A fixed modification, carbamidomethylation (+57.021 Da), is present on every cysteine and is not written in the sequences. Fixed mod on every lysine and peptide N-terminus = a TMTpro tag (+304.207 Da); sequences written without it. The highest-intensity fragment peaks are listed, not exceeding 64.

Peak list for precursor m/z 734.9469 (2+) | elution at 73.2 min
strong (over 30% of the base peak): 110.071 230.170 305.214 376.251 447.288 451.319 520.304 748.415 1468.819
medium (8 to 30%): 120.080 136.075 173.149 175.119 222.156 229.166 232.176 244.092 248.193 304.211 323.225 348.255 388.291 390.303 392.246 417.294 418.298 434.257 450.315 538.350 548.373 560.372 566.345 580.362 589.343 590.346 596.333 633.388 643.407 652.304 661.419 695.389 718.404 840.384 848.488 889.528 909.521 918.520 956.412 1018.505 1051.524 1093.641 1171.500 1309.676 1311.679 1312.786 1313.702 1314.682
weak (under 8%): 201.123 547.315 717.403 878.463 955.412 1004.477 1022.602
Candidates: {"AALTIDEK": 0.99}
Modifications: only the fixed ones
Formula: C53[13C]14H115N11[15N]4O20
Calculated monoisotopic mass: 1467.8794 Da
Error: -0.1 ppm
Source protein: Alpha-1-antiproteinase (SERPINA1, P34955)
Location: 358-365
Protein's organism: Bos taurus
Stretches of unproven order: none
Fragment assignments:
- 305.21: tag ion
- 348.26: a1
- 376.25: b1
- 447.29: b2
- 451.32: y1
- 560.37: b3
- 580.36: y2
- 643.41: b4-H2O
- 661.42: b4
- 695.39: y3
- 889.53: b6
- 909.52: y5
- 1022.60: y6
- 1093.64: y7
Likely also present: SQIDVALSQDSTYQGER [z=3] - y1 175.12, b2 520.30, b3 633.39, y5 652.30, b4 748.42, y7 840.38, b6 918.52, y8 955.41

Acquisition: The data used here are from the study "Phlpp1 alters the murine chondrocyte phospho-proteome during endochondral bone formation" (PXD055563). The sample derives from Mus musculus. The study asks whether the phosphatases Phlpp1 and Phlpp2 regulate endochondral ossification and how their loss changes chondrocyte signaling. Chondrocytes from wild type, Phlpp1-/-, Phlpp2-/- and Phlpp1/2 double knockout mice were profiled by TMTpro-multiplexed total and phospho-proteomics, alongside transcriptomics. Sample details: material: chondrocytes; extract: total protein (unenriched); fraction: 05. The protease here was trypsin. Instrument for these spectra: Orbitrap Fusion Lumos.